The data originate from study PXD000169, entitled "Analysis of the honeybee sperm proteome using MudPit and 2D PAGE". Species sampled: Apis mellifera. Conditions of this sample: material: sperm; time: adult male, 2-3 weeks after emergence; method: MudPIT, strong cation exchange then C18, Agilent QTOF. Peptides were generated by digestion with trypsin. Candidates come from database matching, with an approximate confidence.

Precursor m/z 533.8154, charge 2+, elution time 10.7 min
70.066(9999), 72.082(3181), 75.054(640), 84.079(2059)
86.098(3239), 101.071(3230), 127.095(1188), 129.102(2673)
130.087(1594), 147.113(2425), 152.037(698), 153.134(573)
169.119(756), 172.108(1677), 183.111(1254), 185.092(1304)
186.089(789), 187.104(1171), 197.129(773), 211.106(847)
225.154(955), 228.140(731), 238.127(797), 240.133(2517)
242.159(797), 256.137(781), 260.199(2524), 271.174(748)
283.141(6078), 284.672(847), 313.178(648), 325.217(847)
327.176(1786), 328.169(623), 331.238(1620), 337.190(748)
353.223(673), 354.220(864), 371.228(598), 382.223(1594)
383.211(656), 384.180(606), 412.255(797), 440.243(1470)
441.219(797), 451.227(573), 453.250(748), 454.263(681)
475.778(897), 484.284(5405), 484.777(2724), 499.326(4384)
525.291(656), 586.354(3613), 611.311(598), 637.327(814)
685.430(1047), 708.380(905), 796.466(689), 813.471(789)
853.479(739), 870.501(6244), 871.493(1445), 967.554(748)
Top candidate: VPGQVSPAALK - almost certain, 99%
Modified residues: none | Elemental formula: C48H83N13O14 | Explained intensity: 74% | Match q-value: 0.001 | Source protein: Uncharacterized protein LOC408660 isoform X1 (408660, A0A7M7M0C7) | Organism: Apis mellifera | Residues the ladder does not order: P7-A8
Assignments:
70.07	imm(P)
72.08	imm(V)
84.08	imm(K-NH3)
86.10	imm(L/I)
101.07	imm(Q)
129.10	y1-H2O
130.09	y1-NH3
147.11	y1
185.09	int SP
186.09	int GQ
197.13	b2
228.14	int QV
240.13	int PAA
260.20	y2
283.14	int PGQ
284.67	y6-H2O 2+
331.24	y3
353.22	int PAAL
354.22	a4
382.22	b4
475.78	y10-NH3 2+
484.28	y10 2+
484.78	y10 2+ isotope
499.33	y5
525.29	precursor-NH3 2+
586.35	y6
685.43	y7
796.47	y8-NH3
813.47	y8
853.48	y9-NH3
870.50	y9
871.49	y9 isotope
967.55	y10